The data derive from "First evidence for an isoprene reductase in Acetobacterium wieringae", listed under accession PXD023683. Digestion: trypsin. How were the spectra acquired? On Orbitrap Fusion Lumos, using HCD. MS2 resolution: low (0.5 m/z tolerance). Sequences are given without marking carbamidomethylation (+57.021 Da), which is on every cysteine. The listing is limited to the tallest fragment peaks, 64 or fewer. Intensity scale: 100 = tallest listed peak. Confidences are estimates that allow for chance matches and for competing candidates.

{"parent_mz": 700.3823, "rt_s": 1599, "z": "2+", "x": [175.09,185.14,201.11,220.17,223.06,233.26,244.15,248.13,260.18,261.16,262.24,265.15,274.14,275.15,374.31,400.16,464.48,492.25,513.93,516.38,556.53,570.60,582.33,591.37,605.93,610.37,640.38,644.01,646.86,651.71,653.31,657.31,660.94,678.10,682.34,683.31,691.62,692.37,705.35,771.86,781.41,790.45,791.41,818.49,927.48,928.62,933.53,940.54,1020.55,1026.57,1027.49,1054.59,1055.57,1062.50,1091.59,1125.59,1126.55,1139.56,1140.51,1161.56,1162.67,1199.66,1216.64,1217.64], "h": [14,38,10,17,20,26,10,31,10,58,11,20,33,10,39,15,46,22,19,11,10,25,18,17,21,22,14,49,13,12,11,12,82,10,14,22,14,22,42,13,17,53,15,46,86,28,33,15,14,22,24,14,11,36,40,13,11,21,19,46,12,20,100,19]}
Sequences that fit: {"IFLVHGEEEAKK": "confident, 99%"}
Precursor mass error: -0.5 ppm | Explained intensity: 38% | Cleavages seen: 7 of 11 | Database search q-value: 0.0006 | Precursor neutral mass: 1398.750 Da | Order taken from the database: G6-E9
Marked peaks: 790.45 is y7, 927.48 is y8, 464.48 is y8++, 1026.57 is y9, 513.93 is y9++, 1139.56 is y10, 570.60 is y10++, 644.01 is y11++, 261.16 is b2, 374.31 is b3, 610.37 is b5, 1054.59 is b9, 1125.59 is b10, 233.26 is a2, 582.33 is a5, 691.62 is precursor-H2O++, 791.41 is y7 M+1, 928.62 is y8 M+1, 1055.57 is b9 M+1, 1126.55 is b10 M+1, 1140.51 is y10 M+1